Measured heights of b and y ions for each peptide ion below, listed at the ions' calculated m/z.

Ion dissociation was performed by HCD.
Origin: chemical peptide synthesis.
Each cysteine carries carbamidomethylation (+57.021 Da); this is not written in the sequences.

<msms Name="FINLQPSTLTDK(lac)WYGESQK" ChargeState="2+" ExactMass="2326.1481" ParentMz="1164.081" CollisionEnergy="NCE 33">
<peak_mz>147.1128 261.1598 275.1714 362.2034 375.2027 488.2867 548.2675 616.3453 711.3308 856.4123 897.4101 983.4833 1097.5262 1212.5531 1313.6008 1426.6849 1527.7325 1614.7646 1711.8174</peak_mz>
<height>0.05 0.40 0.02 0.14 1.00 0.17 0.25 0.04 0.28 0.02 0.26 0.05 0.20 0.09 0.14 0.06 0.03 0.03 0.43</height>
<ann>"y1" "b2" "y2" "y3" "b3" "b4" "y5" "b5" "y6" "y14 2+" "y7" "b16 2+" "y8" "y9" "y10" "y11" "y12" "y13" "y14"</ann>
</msms>

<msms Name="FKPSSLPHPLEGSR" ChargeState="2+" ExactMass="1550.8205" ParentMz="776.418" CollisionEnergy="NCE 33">
<peak_mz>175.1190 276.1707 319.1725 398.2090 446.7354 448.2150 546.7935 547.2875 590.3094 638.8359 658.3519 660.3715 702.8834 795.4108 892.4636 894.4832 1005.5476 1092.5796 1179.6117 1276.6644</peak_mz>
<height>0.31 0.12 0.09 0.03 0.12 0.04 0.06 0.02 0.05 0.64 0.34 0.04 0.08 0.11 1.00 0.08 0.07 0.10 0.12 0.70</height>
<ann>"y1" "b2" "y3" "y7 2+" "y8 2+" "y4" "y10 2+" "b5" "y11 2+" "y12 2+" "y6" "b6" "y13 2+" "y7" "y8" "b8" "y9" "y10" "y11" "y12"</ann>
</msms>

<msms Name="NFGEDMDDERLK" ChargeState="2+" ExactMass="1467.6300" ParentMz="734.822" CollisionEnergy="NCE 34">
<peak_mz>147.1128 260.1969 262.1186 319.1401 416.2980 511.2346 545.3406 604.2666 660.3675 677.8008 775.3945 906.4349 1021.4619 1150.5045 1207.5260</peak_mz>
<height>0.17 0.07 0.45 0.13 0.15 0.04 0.46 0.18 0.29 0.10 0.29 0.44 0.50 0.20 1.00</height>
<ann>"y1" "y2" "b2" "b3" "y3" "y8 2+" "y4" "y10 2+" "y5" "y11 2+" "y6" "y7" "y8" "y9" "y10"</ann>
</msms>

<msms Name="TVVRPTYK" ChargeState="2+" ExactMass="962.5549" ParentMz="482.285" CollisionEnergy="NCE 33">
<peak_mz>147.1128 201.1234 228.6501 277.1765 310.1761 456.2929 553.3456 763.4461</peak_mz>
<height>0.01 0.02 0.01 0.33 0.01 0.01 1.00 0.02</height>
<ann>"y1" "b2" "b4 2+" "b5 2+" "y2" "b4" "b5" "y6"</ann>
</msms>

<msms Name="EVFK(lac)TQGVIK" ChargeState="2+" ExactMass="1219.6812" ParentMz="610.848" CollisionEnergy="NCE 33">
<peak_mz>147.1128 229.1183 260.1969 359.2653 376.1867 416.2867 423.2582 496.7924 544.3453 645.3930 845.5091 961.4989 992.5775 1091.6459</peak_mz>
<height>0.30 0.24 0.22 0.03 0.03 0.23 0.07 0.19 0.16 1.00 0.53 0.02 0.60 0.01</height>
<ann>"y1" "b2" "y2" "y3" "b3" "y4" "y7 2+" "y8 2+" "y5" "y6" "y7" "b8" "y8" "y9"</ann>
</msms>

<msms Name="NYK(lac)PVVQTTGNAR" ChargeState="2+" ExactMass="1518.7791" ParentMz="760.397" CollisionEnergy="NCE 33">
<peak_mz>175.1190 246.1561 278.1135 360.1990 417.2205 478.2296 518.2681 521.7856 619.3158 621.8437 747.3744 846.4428 945.5112 1042.5640 1242.6801</peak_mz>
<height>0.04 0.02 0.03 0.01 0.02 0.29 0.03 0.03 0.04 0.05 0.09 0.11 0.02 1.00 0.07</height>
<ann>"y1" "y2" "b2" "y3" "y4" "b3" "y5" "y10 2+" "y6" "y11 2+" "y7" "y8" "y9" "y10" "y11"</ann>
</msms>

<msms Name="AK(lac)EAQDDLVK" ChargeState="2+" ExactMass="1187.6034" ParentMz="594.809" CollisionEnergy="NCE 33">
<peak_mz>147.1128 246.1812 272.1605 358.1665 359.2653 401.2031 472.2402 474.2922 559.2904 589.3192 600.2988 717.3777 788.4149 830.3527 917.4575 1117.5735</peak_mz>
<height>0.16 0.11 0.56 0.04 0.10 0.23 0.04 0.15 0.09 0.12 0.01 0.13 0.53 0.02 1.00 0.02</height>
<ann>"y1" "y2" "b2" "b6 2+" "y3" "b3" "b4" "y4" "y9 2+" "y5" "b5" "y6" "y7" "b7" "y8" "y9"</ann>
</msms>

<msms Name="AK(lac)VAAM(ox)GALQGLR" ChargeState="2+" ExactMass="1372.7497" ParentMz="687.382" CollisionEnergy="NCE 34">
<peak_mz>175.1190 272.1605 288.2030 345.2245 371.2289 442.2660 473.2831 586.3671 657.4042 714.4257 861.4611 932.4982 1003.5353 1102.6038</peak_mz>
<height>0.34 1.00 0.04 0.12 0.32 0.08 0.10 0.08 0.05 0.33 0.17 0.18 0.37 0.26</height>
<ann>"y1" "b2" "y2" "y3" "b3" "b4" "y4" "y5" "y6" "y7" "y8" "y9" "y10" "y11"</ann>
</msms>

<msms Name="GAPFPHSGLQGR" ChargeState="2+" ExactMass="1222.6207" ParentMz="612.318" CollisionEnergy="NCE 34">
<peak_mz>129.0659 175.1190 226.1186 377.7014 432.7218 470.2398 473.2831 530.3045 548.2883 694.3307 751.3522 754.3954 864.4363</peak_mz>
<height>0.03 0.45 0.06 0.09 0.10 0.03 0.10 0.64 0.05 0.04 0.03 1.00 0.06</height>
<ann>"b2" "y1" "b3" "y7 2+" "b9 2+" "b5" "y4" "y5" "y10 2+" "b7" "b8" "y7" "b9"</ann>
</msms>

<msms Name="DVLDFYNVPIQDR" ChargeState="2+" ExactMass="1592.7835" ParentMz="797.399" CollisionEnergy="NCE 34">
<peak_mz>175.1190 215.1026 290.1459 328.1867 418.2045 443.2137 531.2885 590.2820 628.3413 690.3513 727.4097 753.3454 841.4526 867.3883 966.4567 1004.5160 1151.5844 1266.6113 1379.6954</peak_mz>
<height>0.26 0.41 0.04 0.07 0.06 0.16 0.02 0.04 1.00 0.01 0.19 0.01 0.39 0.01 0.02 0.46 0.25 0.29 0.07</height>
<ann>"y1" "b2" "y2" "b3" "y3" "b4" "y4" "b5" "y5" "y11 2+" "y6" "b6" "y7" "b7" "b8" "y8" "y9" "y10" "y11"</ann>
</msms>

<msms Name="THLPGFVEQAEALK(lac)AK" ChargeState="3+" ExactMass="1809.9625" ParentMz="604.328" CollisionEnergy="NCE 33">
<peak_mz>147.1128 218.1499 239.1139 352.1979 376.7081 418.2660 441.2294 506.2722 531.3501 602.3872 653.3406 731.4298 752.4090 802.4669 881.4516 930.5255 1009.5101 1059.5681 1393.7111</peak_mz>
<height>0.46 0.34 0.36 0.75 0.18 0.54 0.12 0.18 0.44 0.54 1.00 0.54 0.56 0.80 0.16 0.20 0.13 0.21 0.08</height>
<ann>"y1" "y2" "b2" "b3" "b7 2+" "y3" "b8 2+" "b5" "y4" "y5" "b6" "y6" "b7" "y7" "b8" "y8" "b9" "y9" "b13"</ann>
</msms>

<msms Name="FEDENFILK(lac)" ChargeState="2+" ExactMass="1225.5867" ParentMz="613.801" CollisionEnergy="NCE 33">
<peak_mz>219.1339 277.1183 332.2180 392.1452 445.3021 635.2308 782.2991</peak_mz>
<height>1.00 0.09 0.70 0.10 0.06 0.06 0.16</height>
<ann>"y1" "b2" "y2" "b3" "y3" "b5" "b6"</ann>
</msms>